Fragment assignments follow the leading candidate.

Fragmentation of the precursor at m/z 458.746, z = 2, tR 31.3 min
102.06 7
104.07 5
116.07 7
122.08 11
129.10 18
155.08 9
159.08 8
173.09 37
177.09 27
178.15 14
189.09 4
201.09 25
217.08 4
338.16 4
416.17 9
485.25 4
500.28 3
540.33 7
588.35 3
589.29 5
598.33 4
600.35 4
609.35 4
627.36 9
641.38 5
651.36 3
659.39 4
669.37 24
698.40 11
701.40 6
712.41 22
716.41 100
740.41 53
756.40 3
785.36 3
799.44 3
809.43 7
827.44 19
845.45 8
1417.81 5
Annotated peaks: {"y2": 177.09, "y6": 588.35, "y7": 659.39, "y8": 716.41, "y9": 845.45, "b2": 201.09, "b5": 485.25, "b6": 598.33, "b7": 669.37, "b8": 740.41, "b9": 827.44, "y2-H2O": 159.08, "y7-H2O": 641.38, "y8-H2O": 698.40, "b7-H2O": 651.36, "b9-H2O": 809.43, "a2": 173.09, "a8": 712.41, "a9": 799.44, "E immonium": 102.06}
Proposed peptide: AEGARIAASA (confidence 99%)
Elemental formula: C37H65N13O14 | Calculated mass: 915.4774 Da | Matched intensity: 74% | Bond coverage: 9 of 9 | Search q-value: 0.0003 | Source protein: Laminin subunit alpha-5 (LAMA5, O15230) | Location: 53-62 | Species: Homo sapiens | Order not fixed by the main ion series: none

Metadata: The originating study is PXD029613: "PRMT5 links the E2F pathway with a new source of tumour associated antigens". The biological source of the sample is Homo sapiens. Sample details: strain: HCT116; material: colon cancer cells. Digestion: none; peptides measured without protease treatment. Acquired on Orbitrap Fusion Lumos.